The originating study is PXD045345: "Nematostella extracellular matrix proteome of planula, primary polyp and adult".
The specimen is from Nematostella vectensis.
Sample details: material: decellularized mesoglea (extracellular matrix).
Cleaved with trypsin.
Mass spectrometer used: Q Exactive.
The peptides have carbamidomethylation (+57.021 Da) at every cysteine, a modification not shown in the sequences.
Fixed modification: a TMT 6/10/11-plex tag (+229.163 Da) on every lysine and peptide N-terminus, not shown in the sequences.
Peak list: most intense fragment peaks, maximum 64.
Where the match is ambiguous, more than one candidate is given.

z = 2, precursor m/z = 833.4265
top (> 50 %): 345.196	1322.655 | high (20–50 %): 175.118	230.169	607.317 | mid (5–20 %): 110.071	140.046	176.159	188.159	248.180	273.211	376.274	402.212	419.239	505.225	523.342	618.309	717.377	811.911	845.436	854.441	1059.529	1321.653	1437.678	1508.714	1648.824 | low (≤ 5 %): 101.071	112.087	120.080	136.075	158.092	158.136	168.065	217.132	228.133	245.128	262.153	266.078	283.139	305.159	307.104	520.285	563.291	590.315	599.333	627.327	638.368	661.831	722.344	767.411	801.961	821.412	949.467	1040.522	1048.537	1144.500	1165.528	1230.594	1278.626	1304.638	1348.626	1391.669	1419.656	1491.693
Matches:
  N(deam)CIVQVDSTPFR | 0.99
Modifications: deamidation on N1; Formula: C69[13C]4H117N18[15N]O23S; Calculated mass: 1664.8395 Da; Matched intensity: 56%; Backbone bonds with an ion: 10 of 11; Taxon: Nematostella vectensis; Precursor neutral mass: 1664.838 Da
What each peak is: 101.071 [Imm-Q]; 112.087 [Imm-R-NH3]; 120.080 [Imm-F]; 158.092 [y1-NH3]; 175.118 [y1]; 217.132 [int. PF-CO]; 228.133 [int. VQ]; 230.169 [cleaved tag]; 245.128 [int. PF]; 305.159 [y2-NH3]; 345.196 [b1]; 402.212 [y3-NH3]; 419.239 [y3]; 505.225 [b2]; 520.285 [y4]; 590.315 [a3]; 607.317 [y5]; 618.309 [b3]; 717.377 [b4]; 722.344 [y6]; 821.412 [y7]; 845.436 [b5]; 949.467 [y8]; 1048.537 [y9]; 1059.529 [b7]; 1321.653 [y11]